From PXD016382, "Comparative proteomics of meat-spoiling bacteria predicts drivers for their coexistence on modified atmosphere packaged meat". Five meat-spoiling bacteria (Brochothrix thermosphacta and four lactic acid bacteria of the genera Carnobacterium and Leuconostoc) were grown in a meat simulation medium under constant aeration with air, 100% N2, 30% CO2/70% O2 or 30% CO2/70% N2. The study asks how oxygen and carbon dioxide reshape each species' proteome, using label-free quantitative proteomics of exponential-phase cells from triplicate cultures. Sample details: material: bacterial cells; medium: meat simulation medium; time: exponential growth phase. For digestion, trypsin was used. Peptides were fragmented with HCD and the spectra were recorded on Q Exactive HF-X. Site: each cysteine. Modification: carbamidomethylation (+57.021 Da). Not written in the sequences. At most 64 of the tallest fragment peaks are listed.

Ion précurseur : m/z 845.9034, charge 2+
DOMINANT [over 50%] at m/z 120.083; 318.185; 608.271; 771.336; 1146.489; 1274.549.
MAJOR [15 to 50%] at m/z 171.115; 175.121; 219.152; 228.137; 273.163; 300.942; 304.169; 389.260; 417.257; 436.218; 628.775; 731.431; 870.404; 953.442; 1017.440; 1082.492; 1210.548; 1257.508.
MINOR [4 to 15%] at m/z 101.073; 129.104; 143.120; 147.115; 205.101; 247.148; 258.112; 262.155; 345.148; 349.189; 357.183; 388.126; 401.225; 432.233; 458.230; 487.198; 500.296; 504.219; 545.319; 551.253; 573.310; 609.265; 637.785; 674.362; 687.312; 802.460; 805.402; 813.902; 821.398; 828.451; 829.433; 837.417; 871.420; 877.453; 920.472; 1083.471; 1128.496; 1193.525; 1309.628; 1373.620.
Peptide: IGFVQEM[Oxidation]VYGDSSSR
Probability correct: 0.99
Could also be: nothing close
Elemental formula: C72H111N19O26S | Monoisotopic mass: 1689.7668 Da | Error: +15.0 ppm | Matched intensity: 81% | Cleavages seen: 13 of 14 | Order not fixed by the main ion series: I1-G2
Annotated peaks: 175.12 (y1+) | 262.16 (y2+) | 349.19 (y3+) | 436.22 (y4+) | 551.25 (y5+) | 608.27 (y6+) | 771.34 (y7+) | 870.40 (y8+) | 1017.44 (y9+) | 1146.49 (y10+) | 1274.55 (y11+) | 637.79 (y11++) | 1373.62 (y12+) | 687.31 (y12++) | 171.12 (b2+) | 318.19 (b3+) | 417.26 (b4+) | 545.32 (b5+) | 674.36 (b6+) | 821.40 (b7+) | 920.47 (b8+) | 953.44 (y9-CH4SO+) | 1082.49 (y10-CH4SO+) | 1210.55 (y11-CH4SO+) | 628.78 (y11-H2O++) | 1309.63 (y12-CH4SO+) | 143.12 (a2+) | 389.26 (a4+) | 813.90 (prec-CH4SO++) | 205.10 (int(GF)) | 219.15 (int(FV-CO)) | 228.14 (int(VQ)) | 247.15 (int(FV)) | 258.11 (int(QE)) | 304.17 (int(GFV)) | 357.18 (int(VQE)) | 432.23 (int(GFVQ)) | 504.22 (int(VQEM[Oxidation])) | 101.07 (immonium Q) | 120.08 (immonium F)